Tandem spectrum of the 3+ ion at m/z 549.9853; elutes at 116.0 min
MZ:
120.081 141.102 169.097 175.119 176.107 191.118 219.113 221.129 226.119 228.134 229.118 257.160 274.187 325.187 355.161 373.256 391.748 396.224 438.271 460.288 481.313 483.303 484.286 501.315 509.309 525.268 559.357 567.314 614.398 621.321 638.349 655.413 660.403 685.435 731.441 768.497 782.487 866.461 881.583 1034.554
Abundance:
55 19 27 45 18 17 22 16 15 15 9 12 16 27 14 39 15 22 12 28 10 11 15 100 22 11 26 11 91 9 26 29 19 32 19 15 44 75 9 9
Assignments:
ion	m/z
y4	501.315
y5	614.398
b8	866.461
y1	175.119
y7	782.487
y3	373.256
y6	685.435
int(PLN)	325.187
b2	169.097
b6	638.349
b4	396.224
b5	509.309
a2	141.102
y2	274.187
y4-NH3	484.286
y7 2+	391.748
int(LN)	228.134
y2-NH3	257.160
int(PLNL)	438.271
int(PLNLE)	567.314
y4-H2O	483.303
a5	481.313
int(ID)	229.118
b6-NH3	621.321
b10	1034.554
Best hit: APLNLEIDPAIQVVR
Match probability: 99%
Mods: none; Elemental formula: C74H126N20O22; Calculated monoisotopic mass: 1646.9356 Da; Intensity explained: 70%; Organism: Dicentrarchus labrax; Order not shown by the fragments: A1-P2, L3-N4, I7-D8

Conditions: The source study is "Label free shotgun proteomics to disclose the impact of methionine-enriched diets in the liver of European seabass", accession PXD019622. The biological material was derived from Dicentrarchus labrax. Experimental condition: material: liver; time: 85 days of feeding. The peptides come from proteins digested with trypsin. Instrument used: Q Exactive.